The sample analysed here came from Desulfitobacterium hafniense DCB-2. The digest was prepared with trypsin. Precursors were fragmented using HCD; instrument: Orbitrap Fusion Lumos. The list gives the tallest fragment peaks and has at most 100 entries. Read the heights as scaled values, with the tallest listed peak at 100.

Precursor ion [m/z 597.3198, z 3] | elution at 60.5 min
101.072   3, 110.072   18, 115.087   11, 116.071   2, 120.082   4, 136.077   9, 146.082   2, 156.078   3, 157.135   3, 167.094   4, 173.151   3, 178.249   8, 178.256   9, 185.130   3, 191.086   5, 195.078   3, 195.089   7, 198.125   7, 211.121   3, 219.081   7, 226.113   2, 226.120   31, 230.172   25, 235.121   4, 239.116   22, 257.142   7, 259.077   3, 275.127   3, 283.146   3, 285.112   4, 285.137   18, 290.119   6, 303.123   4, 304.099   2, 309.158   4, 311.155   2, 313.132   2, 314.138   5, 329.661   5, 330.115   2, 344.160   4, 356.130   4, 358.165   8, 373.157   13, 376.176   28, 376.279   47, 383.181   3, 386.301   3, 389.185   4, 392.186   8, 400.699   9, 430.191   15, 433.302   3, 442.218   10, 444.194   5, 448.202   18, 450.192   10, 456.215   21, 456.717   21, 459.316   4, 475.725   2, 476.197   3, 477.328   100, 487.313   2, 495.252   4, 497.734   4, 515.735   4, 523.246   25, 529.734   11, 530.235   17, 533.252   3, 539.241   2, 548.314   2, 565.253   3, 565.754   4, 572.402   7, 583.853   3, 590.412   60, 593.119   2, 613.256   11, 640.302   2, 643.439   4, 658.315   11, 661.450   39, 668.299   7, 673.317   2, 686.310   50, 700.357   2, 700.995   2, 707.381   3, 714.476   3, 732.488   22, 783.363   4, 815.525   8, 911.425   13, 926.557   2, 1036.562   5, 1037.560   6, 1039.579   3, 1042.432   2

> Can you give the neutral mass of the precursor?
(m/z − 1.00728) × 3 = 1788.938 Da.

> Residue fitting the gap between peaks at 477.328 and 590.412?
They sit 113.084 apart, and that matches leucine or isoleucine (L/I) (residue mass 113.084).

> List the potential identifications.
THHFYPQM(+15.99)AALTK(+229.16)
Estimated confidence: firm, 99%

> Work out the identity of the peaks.
376.279 y1+
477.328 y2+
590.412 y3+
661.450 y4+
732.488 y5+
239.116 b2+
376.176 b3+
523.246 b4+
686.310 b5+
783.363 b6+
392.186 b6++
911.425 b7+
456.215 b7++
529.734 b8++
565.253 b9++
459.316 y2-H2O+
572.402 y3-H2O+
643.439 y4-H2O+
714.476 y5-H2O+
815.525 y6-CH4SO+
358.165 b3-H2O+
668.299 b5-H2O+
383.181 b6-H2O++
211.121 a2+
495.252 a4+
658.315 a5+
157.135 internal AL-CO
185.130 internal AL
191.086 internal M(+15.99)A-CO
198.125 internal PQ-CO
219.081 internal M(+15.99)A
226.120 internal PQ
257.142 internal HF-CO
275.127 internal HH
285.137 internal HF
290.119 internal M(+15.99)AA
373.157 internal PQM(+15.99)
389.185 internal YPQ
444.194 internal PQM(+15.99)A
448.202 internal HFY
101.072 imm(Q)
110.072 imm(H)
120.082 imm(F)
136.077 imm(Y)
230.172 whole tag
456.717 b7++ isotope